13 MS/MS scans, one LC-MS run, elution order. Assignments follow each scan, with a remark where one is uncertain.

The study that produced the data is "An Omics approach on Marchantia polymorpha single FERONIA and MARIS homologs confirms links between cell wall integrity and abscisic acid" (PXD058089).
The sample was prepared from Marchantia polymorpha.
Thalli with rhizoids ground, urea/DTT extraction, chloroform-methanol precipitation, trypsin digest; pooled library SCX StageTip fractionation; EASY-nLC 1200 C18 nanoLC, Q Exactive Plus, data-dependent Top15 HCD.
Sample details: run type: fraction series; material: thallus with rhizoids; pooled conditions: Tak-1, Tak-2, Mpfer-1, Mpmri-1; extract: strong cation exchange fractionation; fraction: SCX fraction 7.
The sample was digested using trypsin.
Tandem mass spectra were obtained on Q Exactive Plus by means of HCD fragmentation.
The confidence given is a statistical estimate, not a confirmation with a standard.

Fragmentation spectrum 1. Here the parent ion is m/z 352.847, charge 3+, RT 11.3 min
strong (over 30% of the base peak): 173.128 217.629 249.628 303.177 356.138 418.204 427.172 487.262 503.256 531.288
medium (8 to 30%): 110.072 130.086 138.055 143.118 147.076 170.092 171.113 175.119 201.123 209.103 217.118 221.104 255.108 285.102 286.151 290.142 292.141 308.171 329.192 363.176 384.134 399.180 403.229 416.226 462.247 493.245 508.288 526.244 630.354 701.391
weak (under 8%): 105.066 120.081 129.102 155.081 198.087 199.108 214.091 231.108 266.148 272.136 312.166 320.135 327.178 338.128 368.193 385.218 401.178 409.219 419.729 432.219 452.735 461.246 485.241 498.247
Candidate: AM(+15.99)HAVIDRQ
Conf.: confident, 98%
Formula: C43H73N15O14S
Explained intensity: 53%
Taxon: Marchantia polymorpha
Precursor neutral mass: 1055.519 Da
Marked peaks: 110.072 imm H, 143.118 int(AV-CO), 147.076 y1+, 155.081 b2-CH4SO+, 171.113 int(AV), 209.103 int(HA), 214.091 b4++, 266.148 y4++, 272.136 int(DR), 285.102 int(M(+15.99)H), 286.151 y2-NH3+, 292.141 b3-CH4SO+, 303.177 y2+, 308.171 int(HAV), 338.128 b3-H2O+, 356.138 b3+, 363.176 b4-CH4SO+, 385.218 int(IDR), 399.180 a4+, 401.178 y3-NH3+, 418.204 y3+, 419.729 y7++, 427.172 b4+, 461.246 y8-CH4SO++, 462.247 b5-CH4SO+, 493.245 y8++, 498.247 a5+, 526.244 b5+, 531.288 y4+, 630.354 y5+, 701.391 y6+

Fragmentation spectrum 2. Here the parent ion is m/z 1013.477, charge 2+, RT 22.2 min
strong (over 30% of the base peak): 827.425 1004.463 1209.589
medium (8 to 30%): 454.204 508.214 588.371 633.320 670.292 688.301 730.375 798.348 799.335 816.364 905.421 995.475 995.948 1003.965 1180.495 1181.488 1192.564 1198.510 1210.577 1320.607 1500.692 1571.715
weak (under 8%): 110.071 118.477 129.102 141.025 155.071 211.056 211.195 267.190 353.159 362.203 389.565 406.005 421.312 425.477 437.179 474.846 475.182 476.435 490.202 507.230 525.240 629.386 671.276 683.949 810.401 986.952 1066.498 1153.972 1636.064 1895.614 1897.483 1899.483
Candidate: QSHTAYQPNGNPPPSSTNK with an M+1 precursor
Conf.: confident, 99%
Formula: C85H129N27O31
Explained intensity: 75%
Taxon: Marchantia polymorpha
Precursor neutral mass: 2024.939 Da (M+1 peak)
Marked peaks: 110.071 imm H, 129.102 y1-H2O+, 353.159 b3+, 362.203 y3+, 437.179 b4-NH3+, 454.204 b4+, 507.230 b5-H2O+, 508.214 b5-NH3+, 525.240 b5+, 633.320 y6+, 670.292 b6-H2O+, 671.276 b6-NH3+, 688.301 b6+, 730.375 y7+, 798.348 b7-H2O+, 799.335 b7-NH3+, 810.401 y8-NH3+, 816.364 b7+, 827.425 y8+, 905.421 y17++, 1003.965 parent-H2O++, 1004.463 parent-NH3++, 1180.495 b11-H2O+, 1181.488 b11-NH3+, 1192.564 y12-NH3+, 1198.510 b11+, 1209.589 y12+, 1320.607 y13-NH3+, 1500.692 y14+, 1571.715 y15+

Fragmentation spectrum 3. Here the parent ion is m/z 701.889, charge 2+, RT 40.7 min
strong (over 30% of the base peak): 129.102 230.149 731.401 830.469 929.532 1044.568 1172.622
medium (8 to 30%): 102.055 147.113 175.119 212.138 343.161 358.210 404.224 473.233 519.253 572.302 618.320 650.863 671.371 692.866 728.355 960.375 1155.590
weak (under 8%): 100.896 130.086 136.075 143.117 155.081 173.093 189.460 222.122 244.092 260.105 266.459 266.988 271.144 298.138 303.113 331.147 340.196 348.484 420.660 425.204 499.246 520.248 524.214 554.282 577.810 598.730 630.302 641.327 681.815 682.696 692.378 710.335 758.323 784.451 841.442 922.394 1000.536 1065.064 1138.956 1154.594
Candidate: TKQDVVLVDTAGR with an M+1 precursor
Conf.: confident, 99%
Formula: C59H104N18O21
Explained intensity: 64%
Taxon: Marchantia polymorpha
Precursor neutral mass: 1401.763 Da (M+1 peak)
Marked peaks: 155.081 int(TA-H2O), 173.093 int(TA), 175.119 y1+, 212.138 b2-H2O+, 230.149 b2+, 244.092 int(QD), 340.196 b3-H2O+, 343.161 int(QDV), 358.210 b3+, 404.224 y4+, 473.233 b4+, 519.253 y5+, 572.302 b5+, 577.810 y11-H2O++, 618.320 y6+, 650.863 y12++, 671.371 b6+, 692.378 parent-H2O++, 692.866 parent-NH3++, 731.401 y7+, 784.451 b7+, 830.469 y8+, 929.532 y9+, 1044.568 y10+, 1155.590 y11-NH3+, 1172.622 y11+

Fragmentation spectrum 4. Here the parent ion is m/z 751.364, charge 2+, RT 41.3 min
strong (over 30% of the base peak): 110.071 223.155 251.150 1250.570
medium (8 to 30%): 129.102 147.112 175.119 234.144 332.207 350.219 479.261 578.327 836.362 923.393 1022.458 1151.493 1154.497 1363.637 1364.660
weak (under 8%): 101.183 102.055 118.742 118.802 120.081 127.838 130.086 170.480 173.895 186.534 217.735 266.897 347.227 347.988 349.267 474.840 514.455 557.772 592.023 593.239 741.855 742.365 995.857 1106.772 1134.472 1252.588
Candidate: HLVEVSGSDDDLSK with an M+1 precursor
Conf.: confident, 99%
Formula: C62H101N17O26
Explained intensity: 77%
Precursor neutral mass: 1500.713 Da (M+1 peak)
Marked peaks: 102.055 imm E, 110.071 imm H, 129.102 y1-H2O+, 130.086 y1-NH3+, 147.112 y1+, 223.155 a2+, 234.144 y2+, 251.150 b2+, 332.207 b3-H2O+, 347.227 y3+, 350.219 b3+, 479.261 b4+, 578.327 b5+, 741.855 parent-H2O++, 836.362 y8+, 923.393 y9+, 1022.458 y10+, 1134.472 y11-NH3+, 1151.493 y11+, 1154.497 b11+, 1250.570 y12+

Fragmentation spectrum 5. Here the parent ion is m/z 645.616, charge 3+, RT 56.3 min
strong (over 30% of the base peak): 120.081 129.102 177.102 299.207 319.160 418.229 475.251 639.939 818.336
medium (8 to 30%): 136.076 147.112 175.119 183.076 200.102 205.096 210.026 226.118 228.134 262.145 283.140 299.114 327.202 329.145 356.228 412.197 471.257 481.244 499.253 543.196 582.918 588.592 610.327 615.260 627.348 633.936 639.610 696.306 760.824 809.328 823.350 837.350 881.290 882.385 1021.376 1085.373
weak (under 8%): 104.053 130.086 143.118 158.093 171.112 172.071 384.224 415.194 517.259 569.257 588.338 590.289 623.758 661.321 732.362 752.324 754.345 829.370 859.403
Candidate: GNKDEAFFAANAAAQESR, carrying a calcium ion in place of two protons (+37.947 Da) at an undetermined site
Conf.: possible, 40%
Not ruled out: something else - possible, 60%
Precursor neutral mass: 1933.826 Da
Marked peaks: 120.081 imm F, 158.093 y1-NH3+, 172.071 b2+, 175.119 y1+, 283.140 b3-NH3+, 329.145 int(AQE), 415.194 b4+, 588.592 y16+++, 590.289 y5+, 639.610 parent-H2O+++, 639.939 parent-NH3+++, 661.321 y6+, 732.362 y7+, 760.824 y14++, 809.328 y15-H2O++, 818.336 y15++, 829.370 y8-NH3+, 837.350 b16++, 882.385 y16++

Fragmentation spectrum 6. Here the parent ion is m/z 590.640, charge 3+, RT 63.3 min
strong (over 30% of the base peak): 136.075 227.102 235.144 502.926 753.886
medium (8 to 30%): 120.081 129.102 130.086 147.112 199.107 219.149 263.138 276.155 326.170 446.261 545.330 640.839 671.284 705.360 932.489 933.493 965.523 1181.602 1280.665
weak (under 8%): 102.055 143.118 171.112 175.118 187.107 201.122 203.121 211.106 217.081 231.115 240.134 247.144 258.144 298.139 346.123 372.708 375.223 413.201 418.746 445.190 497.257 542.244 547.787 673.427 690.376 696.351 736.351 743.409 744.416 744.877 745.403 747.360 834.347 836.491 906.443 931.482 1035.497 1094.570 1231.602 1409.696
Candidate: VYPEVSEEYKVAVEK with an M+1 precursor
Conf.: confident, 99%
Formula: C81H125N17O27
Explained intensity: 83%
Precursor neutral mass: 1768.898 Da (M+1 peak)
Marked peaks: 102.055 imm E, 129.102 y1-H2O+, 130.086 y1-NH3+, 136.075 imm Y, 143.118 int(VA-CO), 147.112 y1+, 171.112 int(VA), 187.107 int(VS), 199.107 int(PE-CO), 217.081 int(SE), 227.102 int(PE), 235.144 a2+, 258.144 y2-H2O+, 263.138 b2+, 276.155 y2+, 326.170 int(PEV), 346.123 int(SEE), 375.223 y3+, 413.201 int(PEVS), 418.746 y7++, 445.190 int(EVSE), 446.261 y4+, 502.926 y13+++, 542.244 int(PEVSE), 545.330 y5+, 547.787 y9++, 640.839 y11++, 671.284 int(PEVSEE), 673.427 y6+, 696.351 y12-H2O++, 705.360 y12++, 744.877 y13-H2O++, 753.886 y13++, 836.491 y7+, 965.523 y8+, 1094.570 y9+, 1181.602 y10+, 1280.665 y11+

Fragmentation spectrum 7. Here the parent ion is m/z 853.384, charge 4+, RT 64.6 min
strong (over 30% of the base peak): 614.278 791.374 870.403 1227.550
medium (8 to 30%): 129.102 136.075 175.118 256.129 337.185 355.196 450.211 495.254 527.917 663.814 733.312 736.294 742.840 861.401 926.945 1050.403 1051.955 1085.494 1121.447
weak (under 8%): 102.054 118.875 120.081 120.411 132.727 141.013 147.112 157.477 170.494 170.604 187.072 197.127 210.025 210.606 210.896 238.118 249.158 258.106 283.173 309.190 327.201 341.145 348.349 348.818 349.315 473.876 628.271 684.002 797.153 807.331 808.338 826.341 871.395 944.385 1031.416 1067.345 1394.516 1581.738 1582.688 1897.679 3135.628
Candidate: MKQDTEMGEATN(+0.98)GYIGTPGTVPVSHAGNDSGMR with an M+1 precursor
Conf.: probable, 85%
Not ruled out: something else - unlikely, 15%
Formula: C139H221N41O53S3
Explained intensity: 67%
Taxon: Marchantia polymorpha
Precursor neutral mass: 3409.507 Da (M+1 peak)
Marked peaks: 102.054 imm E, 136.075 imm Y, 175.118 y1+, 187.072 int(GE), 197.127 int(VP), 238.118 int(GTP-H2O), 256.129 int(GTP), 258.106 int(GEA), 355.196 int(PGTV), 450.211 y4+, 527.917 y16+++, 614.278 y12++, 663.814 y13++, 733.312 b6+, 736.294 y7+, 742.840 y15++, 791.374 y16++, 807.331 y8+, 808.338 y8+ isotope, 861.401 y18-H2O++, 870.403 y18++, 926.945 y19++, 944.385 y9+, 1031.416 y10+, 1050.403 b9+, 1085.494 y22-H2O++, 1121.447 b10+, 1227.550 y12+, 1581.738 y16+

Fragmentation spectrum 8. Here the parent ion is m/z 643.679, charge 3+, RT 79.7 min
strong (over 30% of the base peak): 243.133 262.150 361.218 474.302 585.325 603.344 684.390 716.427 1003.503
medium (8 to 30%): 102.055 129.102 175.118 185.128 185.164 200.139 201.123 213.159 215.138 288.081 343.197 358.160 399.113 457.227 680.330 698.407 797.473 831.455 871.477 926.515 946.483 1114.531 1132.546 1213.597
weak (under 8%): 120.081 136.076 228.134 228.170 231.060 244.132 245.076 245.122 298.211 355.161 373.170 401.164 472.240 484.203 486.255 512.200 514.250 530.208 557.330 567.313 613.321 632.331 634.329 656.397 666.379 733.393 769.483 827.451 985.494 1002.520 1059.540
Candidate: VKDELVLEGN(+0.98)DIELVSR
Conf.: confident, 99%
Formula: C83H141N21O31
Explained intensity: 81%
Taxon: Marchantia polymorpha
Precursor neutral mass: 1928.015 Da
Marked peaks: 102.055 imm E, 175.118 y1+, 185.164 int(LV-CO), 213.159 int(LV), 215.138 int(EL-CO), 228.170 b2+, 231.060 int(N(+0.98)D), 243.133 int(EL), 245.076 int(DE), 245.122 y2-NH3+, 262.150 y2+, 288.081 int(GN(+0.98)D), 343.197 b3+, 355.161 int(KDE-H2O), 358.160 int(DEL), 361.218 y3+, 373.170 int(KDE), 401.164 int(GN(+0.98)DI), 457.227 int(DELV), 472.240 b4+, 474.302 y4+, 486.255 int(KDEL), 557.330 a5+, 567.313 b5-H2O+, 585.325 b5+, 603.344 y5+, 656.397 a6+, 666.379 b6-H2O+, 684.390 b6+, 716.427 y6+, 769.483 a7+, 797.473 b7+, 831.455 y7+, 926.515 b8+, 946.483 y8+, 985.494 y9-H2O+, 1003.503 y9+, 1114.531 y10-H2O+, 1132.546 y10+, 1213.597 b11+

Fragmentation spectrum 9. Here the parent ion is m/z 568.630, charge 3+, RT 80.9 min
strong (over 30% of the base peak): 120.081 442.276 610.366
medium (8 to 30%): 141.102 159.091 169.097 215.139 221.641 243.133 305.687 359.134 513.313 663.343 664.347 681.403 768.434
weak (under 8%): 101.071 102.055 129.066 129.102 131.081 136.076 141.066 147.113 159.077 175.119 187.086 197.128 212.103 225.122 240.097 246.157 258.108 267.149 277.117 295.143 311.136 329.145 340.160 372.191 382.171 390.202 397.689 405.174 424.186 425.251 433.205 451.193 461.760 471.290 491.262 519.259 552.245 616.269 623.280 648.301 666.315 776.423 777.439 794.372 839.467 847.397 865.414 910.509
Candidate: ELFFEQAASAPAPVAR
Conf.: confident, 99%
Formula: C78H118N20O23
Explained intensity: 78%
Taxon: Marchantia polymorpha
Precursor neutral mass: 1702.868 Da
Marked peaks: 101.071 imm Q, 102.055 a1+, 120.081 imm F, 131.081 int(AS-CO), 141.066 int(AS-H2O), 141.102 int(AP-CO), 159.077 int(AS), 169.097 int(AP), 175.119 y1+, 197.128 int(PV), 215.139 a2+, 221.641 y4++, 225.122 b2-H2O+, 240.097 int(EQ-H2O), 243.133 b2+, 246.157 y2+, 258.108 int(EQ), 267.149 int(FF-CO), 277.117 int(FE), 295.143 int(FF), 305.687 y6++, 311.136 int(EQA-H2O), 329.145 int(EQA), 372.191 b3-H2O+, 390.202 b3+, 405.174 int(FEQ), 424.186 int(FFE), 425.251 y4-NH3+, 442.276 y4+, 513.313 y5+, 519.259 b4-H2O+, 552.245 int(FFEQ), 610.366 y6+, 648.301 b5-H2O+, 666.315 b5+, 681.403 y7+, 768.434 y8+, 794.372 b6+, 839.467 y9+, 847.397 b7-H2O+, 865.414 b7+, 910.509 y10+

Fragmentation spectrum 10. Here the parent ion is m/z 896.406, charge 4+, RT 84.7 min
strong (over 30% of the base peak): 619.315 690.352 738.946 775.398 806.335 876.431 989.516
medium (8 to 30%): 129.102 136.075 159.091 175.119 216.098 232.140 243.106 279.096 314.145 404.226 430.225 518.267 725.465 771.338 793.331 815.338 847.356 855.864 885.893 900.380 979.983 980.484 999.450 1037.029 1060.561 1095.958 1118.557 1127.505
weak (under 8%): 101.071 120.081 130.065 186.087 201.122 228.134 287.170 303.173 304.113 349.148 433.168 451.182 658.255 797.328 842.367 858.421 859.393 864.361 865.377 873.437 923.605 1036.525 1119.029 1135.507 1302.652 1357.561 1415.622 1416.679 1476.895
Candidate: NDGAHYIEVQDDGNTVMYN(+0.98)AANQAIWATNTAGR with an M+1 precursor
Conf.: likely, 70%
Not ruled out: NDGAHYIEVQDDGN(+0.98)TVMYNAANQAIWATNTAGR with an M+1 precursor - unlikely, 5%; NDGAHYIEVQDDGNTVMYNAAN(+0.98)QAIWATNTAGR with an M+1 precursor - unlikely, 5%; NDGAHYIEVQDDGNTVMYNAANQAIWATNTAGR with an M+2 precursor - unlikely, 5%
Deamidation and a 13C precursor both add about 1 Da.
Taxon: Marchantia polymorpha
Precursor neutral mass: 3581.595 Da (M+1 peak)
Marked peaks, taking the likeliest candidate: 101.071 imm Q, 136.075 imm Y, 159.091 imm W, 175.119 y1+, 186.087 int(AN), 201.122 int(TV), 216.098 int(NT), 228.134 int(VQ), 232.140 y2+, 243.106 int(NQ), 279.096 int(YN(+0.98)), 303.173 y3+, 314.145 int(ANQ), 404.226 y4+, 518.267 y5+, 619.315 y6+, 658.255 b6+, 690.352 y7+, 771.338 b7+, 806.335 b15-H2O++, 815.338 b15++, 855.864 b16-H2O++, 858.421 y8-H2O+, 859.393 y8-NH3+, 876.431 y8+, 900.380 b8+, 989.516 y9+, 999.450 b9+, 1060.561 y10+, 1095.958 b20-H2O++, 1127.505 b10+, 1302.652 y12+, 1357.561 b12+

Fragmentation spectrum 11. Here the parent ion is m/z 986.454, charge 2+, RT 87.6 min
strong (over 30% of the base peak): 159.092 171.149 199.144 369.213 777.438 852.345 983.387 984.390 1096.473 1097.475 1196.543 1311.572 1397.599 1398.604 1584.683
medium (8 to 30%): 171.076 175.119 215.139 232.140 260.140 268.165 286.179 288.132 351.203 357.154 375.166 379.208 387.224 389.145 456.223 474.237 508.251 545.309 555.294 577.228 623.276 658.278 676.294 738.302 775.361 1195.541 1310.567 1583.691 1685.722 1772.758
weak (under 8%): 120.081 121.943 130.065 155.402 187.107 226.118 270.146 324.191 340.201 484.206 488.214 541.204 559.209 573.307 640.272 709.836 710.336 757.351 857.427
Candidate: VVSTWSDVLMNDDEFGR with an M+2 precursor
Conf.: confident, 99%
Formula: C85H128N22O30S
Explained intensity: 84%
Taxon: Marchantia polymorpha
Precursor neutral mass: 1970.893 Da (M+2 peak)
Marked peaks: 120.081 imm F, 159.092 imm W, 171.149 a2+, 175.119 y1+, 187.107 int(VS), 199.144 b2+, 232.140 y2+, 260.140 int(TW-CO), 268.165 b3-H2O+, 286.179 b3+, 288.132 int(TW), 357.154 int(STW-H2O), 369.213 b4-H2O+, 375.166 int(STW), 379.208 y3+, 387.224 b4+, 389.145 int(WSD), 474.237 int(VSTW), 488.214 int(WSDV), 508.251 y4+, 545.309 a5+, 555.294 b5-H2O+, 573.307 b5+, 623.276 y5+, 738.302 y6+, 757.351 b7-H2O+, 775.361 b7+, 852.345 y7+, 983.387 y8+, 984.390 y8+ isotope, 1096.473 y9+, 1097.475 y9+ isotope, 1195.541 y10+, 1196.543 y10+ isotope, 1310.567 y11+, 1311.572 y11+ isotope, 1397.599 y12+, 1398.604 y12+ isotope, 1583.691 y13+, 1584.683 y13+ isotope

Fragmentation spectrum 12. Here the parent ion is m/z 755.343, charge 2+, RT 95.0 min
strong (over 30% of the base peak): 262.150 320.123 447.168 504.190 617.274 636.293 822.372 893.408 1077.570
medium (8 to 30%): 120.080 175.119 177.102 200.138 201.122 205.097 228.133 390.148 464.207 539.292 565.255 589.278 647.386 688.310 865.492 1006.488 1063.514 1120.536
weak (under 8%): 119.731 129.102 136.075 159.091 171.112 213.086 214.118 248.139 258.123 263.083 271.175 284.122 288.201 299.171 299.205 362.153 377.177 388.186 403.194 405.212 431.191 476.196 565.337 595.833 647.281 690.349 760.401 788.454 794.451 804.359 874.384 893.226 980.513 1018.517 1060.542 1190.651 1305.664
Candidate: C(+39.99)FVGGLAWATSDSR
Conf.: likely, 70%
Not ruled out: something else - unlikely, 30%
Precursor neutral mass: 1508.671 Da
Marked peaks: 120.080 imm F, 159.091 imm W, 171.112 int(GL), 175.119 y1+, 214.118 int(VGG), 228.133 int(GGL), 258.123 int(AW), 262.150 y2+, 263.083 a2+, 299.171 int(GGLA), 362.153 a3+, 377.177 y3+, 390.148 b3+, 447.168 b4+, 464.207 y4+, 476.196 a5+, 504.190 b5+, 565.255 y5+, 589.278 a6+, 617.274 b6+, 636.293 y6+, 688.310 b7+, 804.359 y7-H2O+, 822.372 y7+, 874.384 b8+, 893.408 y8+, 1006.488 y9+, 1063.514 y10+, 1120.536 y11+

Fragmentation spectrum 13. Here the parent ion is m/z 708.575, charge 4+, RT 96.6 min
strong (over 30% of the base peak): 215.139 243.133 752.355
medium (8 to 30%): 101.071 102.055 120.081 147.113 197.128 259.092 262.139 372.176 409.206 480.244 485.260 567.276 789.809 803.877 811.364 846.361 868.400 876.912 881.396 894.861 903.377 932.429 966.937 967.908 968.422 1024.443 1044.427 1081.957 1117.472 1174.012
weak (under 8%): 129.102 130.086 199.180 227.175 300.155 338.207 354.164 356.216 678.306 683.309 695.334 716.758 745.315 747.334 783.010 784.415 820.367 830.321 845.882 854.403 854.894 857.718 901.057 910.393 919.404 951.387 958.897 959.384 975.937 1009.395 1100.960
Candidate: LEELLADLENLSVEEQSEGQSAFDK with a calcium ion in place of two protons (+37.947 Da) (unlocalised)
Conf.: probable, 90%
Precursor neutral mass: 2830.271 Da
Marked peaks: 101.071 imm Q, 102.055 imm E, 120.081 imm F, 129.102 y1-H2O+, 130.086 y1-NH3+, 147.113 y1+, 199.180 int(LL-CO), 215.139 a2+, 227.175 int(LL), 243.133 b2+, 259.092 int(EE), 262.139 y2+, 300.155 int(LAD), 338.207 int(ELL-H2O), 354.164 b3-H2O+, 356.216 int(ELL), 372.176 b3+, 409.206 y3+, 480.244 y4+, 485.260 b4+, 567.276 y5+, 678.306 y6-NH3+, 695.334 y6+, 752.355 y7+, 789.809 y14++, 846.361 y15++, 881.396 y8+, 894.861 y16-NH3++, 903.377 y16++, 958.897 y17-H2O++, 959.384 y17-NH3++, 968.422 y9+, 1024.443 y18++, 1081.957 y19++, 1117.472 y20++, 1174.012 y21++